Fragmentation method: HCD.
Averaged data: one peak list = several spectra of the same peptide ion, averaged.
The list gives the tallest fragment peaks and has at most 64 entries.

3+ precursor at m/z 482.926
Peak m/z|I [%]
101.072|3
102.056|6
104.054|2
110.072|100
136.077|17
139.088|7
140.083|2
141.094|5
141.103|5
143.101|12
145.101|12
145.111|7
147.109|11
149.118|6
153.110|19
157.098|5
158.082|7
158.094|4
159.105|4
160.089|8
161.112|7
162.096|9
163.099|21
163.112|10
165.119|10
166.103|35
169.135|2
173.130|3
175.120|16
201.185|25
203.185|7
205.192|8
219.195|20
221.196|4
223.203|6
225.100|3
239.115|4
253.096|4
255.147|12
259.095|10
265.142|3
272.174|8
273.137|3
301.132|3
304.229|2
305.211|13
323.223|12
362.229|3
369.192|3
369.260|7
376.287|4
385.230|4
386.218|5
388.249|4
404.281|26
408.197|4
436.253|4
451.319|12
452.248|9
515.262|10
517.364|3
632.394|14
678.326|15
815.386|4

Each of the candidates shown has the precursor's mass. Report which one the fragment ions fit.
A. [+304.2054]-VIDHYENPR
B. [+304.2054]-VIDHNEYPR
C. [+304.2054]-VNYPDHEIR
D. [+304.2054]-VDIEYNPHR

A; [+304.2054]-VIDHYENPR. Tally of matched b and y ions: 11 for A, 9 for B, 2 for C and 5 for D.

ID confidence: 0.99
What each peak is: 110.072 (H immonium), 404.281 (b1), 136.077 (Y immonium), 175.120 (y1), 678.326 (y5), 632.394 (b3), 305.211 (intact tag), 255.147 (y2-NH3), 515.262 (y4), 272.174 (y2), 102.056 (E immonium), 386.218 (y3), 158.094 (y1-NH3), 376.287 (a1), 385.230 (b4++), 815.386 (y6), 408.197 (y6++), 369.192 (y3-NH3), 517.364 (b2)